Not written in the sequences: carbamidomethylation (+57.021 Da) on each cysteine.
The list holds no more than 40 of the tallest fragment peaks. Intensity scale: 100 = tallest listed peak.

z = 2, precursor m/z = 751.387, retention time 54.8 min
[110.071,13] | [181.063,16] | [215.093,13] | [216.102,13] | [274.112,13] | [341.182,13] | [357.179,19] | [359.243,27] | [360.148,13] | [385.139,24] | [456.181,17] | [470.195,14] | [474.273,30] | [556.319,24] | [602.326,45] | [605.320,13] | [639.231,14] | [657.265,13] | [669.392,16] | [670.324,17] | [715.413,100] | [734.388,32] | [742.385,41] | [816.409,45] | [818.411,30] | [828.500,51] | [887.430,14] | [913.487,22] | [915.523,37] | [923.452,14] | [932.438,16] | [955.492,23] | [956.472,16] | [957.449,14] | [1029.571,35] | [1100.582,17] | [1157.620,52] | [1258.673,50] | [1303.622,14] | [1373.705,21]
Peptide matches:
  QDTGANSILQDIAR - 0.99
Mods: none; Theoretical neutral mass: 1500.7532 Da; Matched intensity: 54%; Backbone bonds with an ion: 10 of 13; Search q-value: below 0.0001; Stretches of unproven order: G4-A5, I12-R14
Identified fragments: internal-LQD 357.179, y3 359.243, b4-NH3 385.139, b5-NH3 456.181, y4 474.273, y5 602.326, y6 715.413, precursor-H2O^2 742.385, y7 828.500, y8 915.523, y9 1029.571, y11 1157.620, y12 1258.673, y13 1373.705

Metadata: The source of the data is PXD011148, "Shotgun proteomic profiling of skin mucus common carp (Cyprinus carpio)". Organism(s): Cyprinus carpio. The study examines how common carp skin mucus proteins change after exposure to the ciliate parasite Ichthyophthirius multifiliis. Fish were exposed by cohabitation with naturally infected gourami, and their skin mucus was sampled at 1 and 9 days post-exposure, alongside non-exposed controls (3 fish per group). enzyme=trypsin. These spectra were measured on TripleTOF 5600.